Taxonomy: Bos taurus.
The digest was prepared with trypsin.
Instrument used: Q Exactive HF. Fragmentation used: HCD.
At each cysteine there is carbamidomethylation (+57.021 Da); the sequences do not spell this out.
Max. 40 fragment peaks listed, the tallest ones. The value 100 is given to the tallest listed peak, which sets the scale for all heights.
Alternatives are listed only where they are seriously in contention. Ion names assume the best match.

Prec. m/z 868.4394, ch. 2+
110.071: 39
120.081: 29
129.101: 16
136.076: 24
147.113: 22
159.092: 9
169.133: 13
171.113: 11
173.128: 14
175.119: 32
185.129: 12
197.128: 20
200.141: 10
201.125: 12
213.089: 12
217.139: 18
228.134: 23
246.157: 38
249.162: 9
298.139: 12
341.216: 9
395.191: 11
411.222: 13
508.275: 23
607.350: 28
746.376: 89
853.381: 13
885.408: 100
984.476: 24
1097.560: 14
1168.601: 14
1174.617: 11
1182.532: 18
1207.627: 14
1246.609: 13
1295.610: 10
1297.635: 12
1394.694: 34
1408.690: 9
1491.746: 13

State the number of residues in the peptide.
It has 15 residues.

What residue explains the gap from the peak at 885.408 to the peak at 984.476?
That is a gap of 99.068, so it matches valine (V) (residue mass 99.068).

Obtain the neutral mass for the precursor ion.
Neutral mass = 2 × (m/z − 1.00728) = 1734.864 Da.

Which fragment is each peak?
[(885.41, "y7"), (746.38, "y13^2"), (246.16, "y2"), (1394.69, "y12"), (175.12, "y1"), (984.48, "y8"), (136.08, "immonium Y"), (508.28, "PPEAL internal"), (197.13, "VP internal"), (217.14, "a2"), (1097.56, "y9"), (1168.60, "y10"), (411.22, "PEAL internal"), (169.13, "VP-CO internal"), (1491.75, "y13"), (298.14, "PEA internal"), (1297.64, "y11"), (185.13, "AL internal"), (395.19, "PPEA internal")]

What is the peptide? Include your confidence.
MLPPEALVPYYTDAR, 0.99